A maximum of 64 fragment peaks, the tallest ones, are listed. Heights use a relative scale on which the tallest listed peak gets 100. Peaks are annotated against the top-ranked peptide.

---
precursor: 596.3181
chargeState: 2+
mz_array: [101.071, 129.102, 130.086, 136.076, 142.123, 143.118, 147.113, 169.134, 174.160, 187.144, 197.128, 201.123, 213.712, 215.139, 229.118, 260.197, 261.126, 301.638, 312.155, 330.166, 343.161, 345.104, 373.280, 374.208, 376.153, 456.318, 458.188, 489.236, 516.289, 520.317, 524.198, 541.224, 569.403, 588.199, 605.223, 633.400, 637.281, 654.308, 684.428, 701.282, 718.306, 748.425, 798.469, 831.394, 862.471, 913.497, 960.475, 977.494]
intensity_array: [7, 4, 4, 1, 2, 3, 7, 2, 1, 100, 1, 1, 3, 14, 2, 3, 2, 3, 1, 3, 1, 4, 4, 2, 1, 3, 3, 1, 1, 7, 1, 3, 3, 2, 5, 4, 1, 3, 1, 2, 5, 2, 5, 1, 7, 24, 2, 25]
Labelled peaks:
mz,ion
147.113,y1 +K
260.197,y2 +I
373.280,y3 +L
520.317,y4 +M[Oxidation]
633.400,y5 +I
748.425,y6 +D
862.471,y7 +N
977.494,y8 +D
215.139,b2 +TL
330.166,b3 +D
129.102,y1-H2O
130.086,y1-NH3
456.318,y4-CH4SO
569.403,y5-CH4SO
684.428,y6-CH4SO
798.469,y7-CH4SO
913.497,y8-CH4SO
960.475,y8-NH3
197.128,b2-H2O
312.155,b3-H2O
541.224,b5-H2O
654.308,b6-H2O
187.144,a2
201.123,int. LD-CO
229.118,int. LD
261.126,int. IM[Oxidation]
343.161,int. LDN
345.104,int. DND
374.208,int. IM[Oxidation]L
376.153,int. DIM[Oxidation]
458.188,int. LDND
489.236,int. DIM[Oxidation]L
Peptide call: TLDNDIM[Oxidation]LIK 0.99
Mods: oxidation on M7
Formula: C51H90N12O18S
Calculated monoisotopic mass: 1190.6217 Da
Precursor mass error: -0.0 ppm
Neutral mass: 1190.622 Da
Order taken from the database: T1-L2

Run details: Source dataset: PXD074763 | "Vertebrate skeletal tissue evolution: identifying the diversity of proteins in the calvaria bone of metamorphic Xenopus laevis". This one is from Xenopus laevis. Experimental condition: material: calvaria bone (frontoparietal); time: stage NF60 (metamorphic tadpole). Peptides were generated by digestion with trypsin. Instrument | Q Exactive HF-X. Processing: isotope clusters collapsed and converted to charge 1; other peaks left as measured.